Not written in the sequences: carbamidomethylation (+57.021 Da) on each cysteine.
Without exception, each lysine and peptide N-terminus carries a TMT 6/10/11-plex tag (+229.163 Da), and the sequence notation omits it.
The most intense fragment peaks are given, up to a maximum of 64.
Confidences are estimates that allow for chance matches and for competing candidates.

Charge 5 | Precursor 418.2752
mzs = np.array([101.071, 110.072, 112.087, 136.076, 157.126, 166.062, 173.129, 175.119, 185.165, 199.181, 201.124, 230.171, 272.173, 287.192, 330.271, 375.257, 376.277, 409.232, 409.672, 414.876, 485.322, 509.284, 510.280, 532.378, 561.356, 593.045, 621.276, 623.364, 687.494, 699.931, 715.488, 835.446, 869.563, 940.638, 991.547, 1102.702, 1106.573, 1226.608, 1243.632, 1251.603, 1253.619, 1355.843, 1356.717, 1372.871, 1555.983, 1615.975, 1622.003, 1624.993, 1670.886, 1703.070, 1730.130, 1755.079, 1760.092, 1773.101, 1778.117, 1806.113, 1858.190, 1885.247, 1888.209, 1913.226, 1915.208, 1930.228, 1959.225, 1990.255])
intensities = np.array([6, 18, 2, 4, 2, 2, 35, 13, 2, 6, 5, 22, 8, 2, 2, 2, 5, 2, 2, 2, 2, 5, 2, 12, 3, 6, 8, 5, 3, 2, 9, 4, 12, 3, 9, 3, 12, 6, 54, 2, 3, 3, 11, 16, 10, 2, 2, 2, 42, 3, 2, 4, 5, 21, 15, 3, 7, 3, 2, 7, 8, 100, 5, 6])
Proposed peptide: GAKPGVTKEKR
Conf.: 99%
Alternative assignments: nothing close
Chemical formula: C82[13C]16H171N21[15N]4O23
Calculated monoisotopic mass: 2086.3398 Da
Precursor mass error: -0.1 ppm
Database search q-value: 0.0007
Protein's organism: Homo sapiens
Precursor neutral mass: 2086.340 Da
Marked peaks:
* 175.119 = y1
* 532.378 = y2
* 1372.871 = y8
* 1730.130 = y9
* 287.192 = b1
* 715.488 = b3
* 869.563 = b5
* 1555.983 = b9
* 1913.226 = b10
* 1102.702 = y5-NH3
* 1355.843 = y8-NH3
* 687.494 = a3
* 1885.247 = a10
* 112.087 = imm R-NH3
* 230.171 = intact tag

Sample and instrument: The sample derives from Homo sapiens. The sample: strain: iPSC line with NKX2-1 GFP and SFTPC tdTomato reporters; material: iPSC-derived alveolar epithelial type 2 cells; genotype: doxycycline-inducible KRAS G12D in AAVS1; extract: whole proteome; tmt mix: doxycycline vs vehicle. For digestion, trypsin was used. The experiment used Q Exactive HF-X as its mass spectrometer. Note that fragments of known charge are reported as if singly charged.